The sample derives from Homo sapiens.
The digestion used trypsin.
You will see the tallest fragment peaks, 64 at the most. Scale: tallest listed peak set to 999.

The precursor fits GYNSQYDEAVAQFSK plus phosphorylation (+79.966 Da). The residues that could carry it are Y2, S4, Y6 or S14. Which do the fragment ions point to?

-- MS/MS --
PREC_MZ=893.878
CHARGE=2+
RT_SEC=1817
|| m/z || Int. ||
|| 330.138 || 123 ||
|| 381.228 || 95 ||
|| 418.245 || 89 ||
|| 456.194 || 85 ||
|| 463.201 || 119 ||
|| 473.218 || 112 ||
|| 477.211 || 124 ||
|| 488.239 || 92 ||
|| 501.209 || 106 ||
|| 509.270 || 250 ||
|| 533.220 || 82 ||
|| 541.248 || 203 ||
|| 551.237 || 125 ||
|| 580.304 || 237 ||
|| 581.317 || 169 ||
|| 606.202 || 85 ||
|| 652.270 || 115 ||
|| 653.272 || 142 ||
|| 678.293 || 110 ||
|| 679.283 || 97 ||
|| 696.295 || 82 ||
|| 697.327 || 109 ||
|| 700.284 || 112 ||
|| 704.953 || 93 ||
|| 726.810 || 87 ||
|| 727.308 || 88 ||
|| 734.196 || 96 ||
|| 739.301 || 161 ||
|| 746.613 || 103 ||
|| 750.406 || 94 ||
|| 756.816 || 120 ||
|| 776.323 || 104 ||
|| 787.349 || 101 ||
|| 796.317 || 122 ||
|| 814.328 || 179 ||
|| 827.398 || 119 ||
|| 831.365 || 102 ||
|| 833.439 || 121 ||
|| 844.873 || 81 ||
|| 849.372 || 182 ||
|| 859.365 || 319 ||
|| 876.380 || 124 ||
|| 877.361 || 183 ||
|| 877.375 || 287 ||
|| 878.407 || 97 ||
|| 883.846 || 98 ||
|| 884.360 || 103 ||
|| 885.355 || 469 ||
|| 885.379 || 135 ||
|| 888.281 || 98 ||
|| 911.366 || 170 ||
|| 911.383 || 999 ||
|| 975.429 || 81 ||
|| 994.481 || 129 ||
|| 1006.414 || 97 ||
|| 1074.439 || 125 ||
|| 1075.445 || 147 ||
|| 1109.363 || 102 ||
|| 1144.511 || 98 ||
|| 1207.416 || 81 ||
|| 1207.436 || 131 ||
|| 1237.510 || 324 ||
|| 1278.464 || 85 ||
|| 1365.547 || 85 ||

Site = Y6; peptide = GYNSQY[+79.9663]DEAVAQFSK. Localization to Y6 is in line with y10 at 1237.510 and y11 at 1365.547; localization to S4 is not. On the basis of y12^2+ at 726.810, y10 at 1237.510 and y11 at 1365.547, the site that fits is Y6, not Y2. Fits Y6, not S14: y4 at 509.270, y5 at 580.304 and b10 at 1207.436.

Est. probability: 98%
Annotated peaks:
m/z 509.270: y4
m/z 580.304: y5
m/z 750.406: y7
m/z 994.481: y9
m/z 1237.510: y10
m/z 1365.547: y11
m/z 726.810: y12^2+
m/z 1207.436: b10
m/z 1278.464: b11
m/z 844.873: prec-H3PO4^2+
m/z 885.355: prec-NH3^2+
m/z 330.138: NSQ internal
m/z 727.308: y12^2+ iso1